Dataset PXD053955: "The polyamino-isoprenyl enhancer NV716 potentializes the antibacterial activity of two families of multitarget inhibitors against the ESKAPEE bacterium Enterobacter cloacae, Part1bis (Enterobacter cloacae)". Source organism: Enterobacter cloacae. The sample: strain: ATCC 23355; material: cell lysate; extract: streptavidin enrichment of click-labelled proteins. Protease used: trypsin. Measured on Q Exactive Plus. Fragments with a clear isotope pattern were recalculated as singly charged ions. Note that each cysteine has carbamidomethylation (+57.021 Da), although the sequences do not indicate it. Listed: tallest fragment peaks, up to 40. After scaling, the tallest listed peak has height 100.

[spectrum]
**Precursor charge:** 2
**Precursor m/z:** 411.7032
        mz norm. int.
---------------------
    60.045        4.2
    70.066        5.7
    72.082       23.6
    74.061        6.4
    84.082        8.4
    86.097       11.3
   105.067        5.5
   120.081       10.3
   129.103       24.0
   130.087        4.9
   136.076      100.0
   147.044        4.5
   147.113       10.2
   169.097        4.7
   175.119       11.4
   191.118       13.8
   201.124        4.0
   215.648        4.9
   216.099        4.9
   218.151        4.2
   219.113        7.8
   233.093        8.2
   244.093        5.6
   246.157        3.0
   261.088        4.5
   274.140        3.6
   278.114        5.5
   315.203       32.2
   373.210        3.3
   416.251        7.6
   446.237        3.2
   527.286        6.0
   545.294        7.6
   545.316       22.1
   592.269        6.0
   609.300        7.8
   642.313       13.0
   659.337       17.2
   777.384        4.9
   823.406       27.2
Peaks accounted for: 147.113 = y1, 218.151 = y2, 315.203 = y3, 416.251 = y4, 545.294 = y5, 659.337 = y6, 278.114 = b2, 129.103 = y1-H2O, 130.087 = y1-NH3, 201.124 = y2-NH3, 527.286 = y5-H2O, 642.313 = y6-NH3, 261.088 = b2-NH3, 169.097 = internal-PA, 216.099 = internal-NE-CO, 244.093 = internal-NE, 70.066 = immonium P, 74.061 = immonium T, 84.082 = immonium K-NH3, 136.076 = immonium Y
Suggested sequence: YNETPAK
Match confidence: very strong, 99%
Share of listed intensity explained: 60%; Bond coverage: 6 of 6; Measured neutral mass: 821.392 Da; Residues the ladder does not order: none